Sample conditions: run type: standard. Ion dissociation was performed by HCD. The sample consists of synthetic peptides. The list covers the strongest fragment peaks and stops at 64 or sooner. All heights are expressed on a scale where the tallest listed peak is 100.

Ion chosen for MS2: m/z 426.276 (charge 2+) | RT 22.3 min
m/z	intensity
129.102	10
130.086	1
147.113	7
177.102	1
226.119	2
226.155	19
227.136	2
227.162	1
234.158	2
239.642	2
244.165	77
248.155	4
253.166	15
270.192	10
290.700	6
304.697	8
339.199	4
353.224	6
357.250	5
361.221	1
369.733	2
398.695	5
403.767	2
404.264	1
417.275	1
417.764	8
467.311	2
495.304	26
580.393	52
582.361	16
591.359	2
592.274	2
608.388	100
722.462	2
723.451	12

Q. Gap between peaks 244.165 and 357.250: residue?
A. The gap comes to 113.085. The residue that fits is leucine or isoleucine (L/I), residue mass 113.084.

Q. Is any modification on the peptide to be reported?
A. The answer is no.

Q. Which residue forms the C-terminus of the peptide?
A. K (lysine).

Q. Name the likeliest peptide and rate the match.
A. LRPQLPK [0.98]

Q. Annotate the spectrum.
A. 129.102 (y1-18); 130.086 (y1-17); 147.113 (y1); 226.119 (int. PQ); 226.155 (y2-18); 227.136 (y2-17); 239.642 (b4-17^2+); 244.165 (y2); 248.155 (b4^2+); 253.166 (b2-17); 270.192 (b2); 304.697 (b5^2+); 353.224 (b6^2+); 357.250 (y3); 361.221 (y6-17^2+); 369.733 (y6^2+); 417.275 (precursor-18^2+); 417.764 (precursor-17^2+); 467.311 (a4); 495.304 (b4); 580.393 (a5); 582.361 (y5); 591.359 (b5-17); 608.388 (b5)

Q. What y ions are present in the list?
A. y1, y2, y3, y5 and y6.

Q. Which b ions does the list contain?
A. b2, b4, b5 and b6.